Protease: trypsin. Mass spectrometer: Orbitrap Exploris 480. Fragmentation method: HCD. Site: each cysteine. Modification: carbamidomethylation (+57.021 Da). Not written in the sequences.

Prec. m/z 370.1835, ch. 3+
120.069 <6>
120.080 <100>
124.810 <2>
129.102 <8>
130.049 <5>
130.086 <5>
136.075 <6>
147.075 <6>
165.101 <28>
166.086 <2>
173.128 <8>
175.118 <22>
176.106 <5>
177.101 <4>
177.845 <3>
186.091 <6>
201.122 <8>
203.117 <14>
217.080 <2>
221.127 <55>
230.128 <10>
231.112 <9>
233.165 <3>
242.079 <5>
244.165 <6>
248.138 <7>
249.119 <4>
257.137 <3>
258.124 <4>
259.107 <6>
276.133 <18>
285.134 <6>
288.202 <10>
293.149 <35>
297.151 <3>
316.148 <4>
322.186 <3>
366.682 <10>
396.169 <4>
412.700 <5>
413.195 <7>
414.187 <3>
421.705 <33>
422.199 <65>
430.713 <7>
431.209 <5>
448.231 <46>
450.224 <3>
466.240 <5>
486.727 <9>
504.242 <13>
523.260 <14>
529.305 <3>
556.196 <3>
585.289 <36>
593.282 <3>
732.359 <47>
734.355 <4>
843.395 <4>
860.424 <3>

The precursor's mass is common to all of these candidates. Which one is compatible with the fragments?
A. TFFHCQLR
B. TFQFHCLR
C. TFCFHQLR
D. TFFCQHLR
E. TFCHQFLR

B

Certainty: firm
Explained peaks: 175.118 y1 | 288.202 y2 | 448.231 y3 | 585.289 y4 | 293.149 y4^2+ | 732.359 y5 | 366.682 y5^2+ | 860.424 y6 | 430.713 y6^2+ | 504.242 y7^2+ | 249.119 b2 | 431.209 y3-NH3 | 843.395 y6-NH3 | 422.199 y6-NH3^2+ | 231.112 b2-H2O | 221.127 a2 | 248.138 int. FQ-CO | 257.137 int. FH-CO | 276.133 int. FQ | 285.134 int. FH | 120.080 imm F